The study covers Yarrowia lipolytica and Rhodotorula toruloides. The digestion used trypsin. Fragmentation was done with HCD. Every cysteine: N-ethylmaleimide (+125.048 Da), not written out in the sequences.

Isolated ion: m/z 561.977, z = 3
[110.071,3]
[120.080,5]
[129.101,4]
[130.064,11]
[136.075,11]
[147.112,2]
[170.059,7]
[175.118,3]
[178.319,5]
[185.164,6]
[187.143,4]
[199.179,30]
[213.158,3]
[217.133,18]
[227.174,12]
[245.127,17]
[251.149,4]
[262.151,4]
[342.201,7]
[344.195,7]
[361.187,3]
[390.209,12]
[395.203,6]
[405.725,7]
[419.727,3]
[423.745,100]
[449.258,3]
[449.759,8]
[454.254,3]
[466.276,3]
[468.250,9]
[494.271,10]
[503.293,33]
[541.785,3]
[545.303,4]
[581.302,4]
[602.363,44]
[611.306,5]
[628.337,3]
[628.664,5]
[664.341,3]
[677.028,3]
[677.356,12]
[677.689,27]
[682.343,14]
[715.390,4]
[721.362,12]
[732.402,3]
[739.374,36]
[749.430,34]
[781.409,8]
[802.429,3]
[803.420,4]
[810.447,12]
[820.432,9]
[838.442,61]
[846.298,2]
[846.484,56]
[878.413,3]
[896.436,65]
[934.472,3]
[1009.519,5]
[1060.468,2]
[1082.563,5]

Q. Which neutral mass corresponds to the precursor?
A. It is 1682.909 Da, since (m/z − 1.00728) × 3 gives that value.

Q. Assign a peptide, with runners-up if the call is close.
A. SLGHVSTGVPFVLQSR
Assignment confidence: confident, 99%
Could also be: none

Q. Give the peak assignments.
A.
175.118  y1
262.151  y2
390.209  y3
503.293  y4
602.363  y5
749.430  y6
846.484  y7
423.745  y7^2+
395.203  b4
494.271  b5
581.302  b6
739.374  b8
838.442  b9
419.727  b9^2+
468.250  b10^2+
1082.563  b11
541.785  b11^2+
245.127  y2-NH3
732.402  y6-NH3
664.341  b7-H2O
721.362  b8-H2O
361.187  b8-H2O^2+
820.432  b9-H2O
466.276  a5
810.447  a9
185.164  int(VL-CO)
213.158  int(VL)
344.195  int(VPF)
110.071  Imm-H
120.080  Imm-F

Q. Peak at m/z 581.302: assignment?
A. The peak at m/z 581.302 is the ion b6, which here means the first 6 residues (SLGHVS), charge 1+.

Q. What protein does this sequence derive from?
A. Autophagy-related protein 18 (Rt10032_c09g4064, A0A511KI58, Rhodotorula toruloides), residues 483 to 498 (shared; other genes: 2).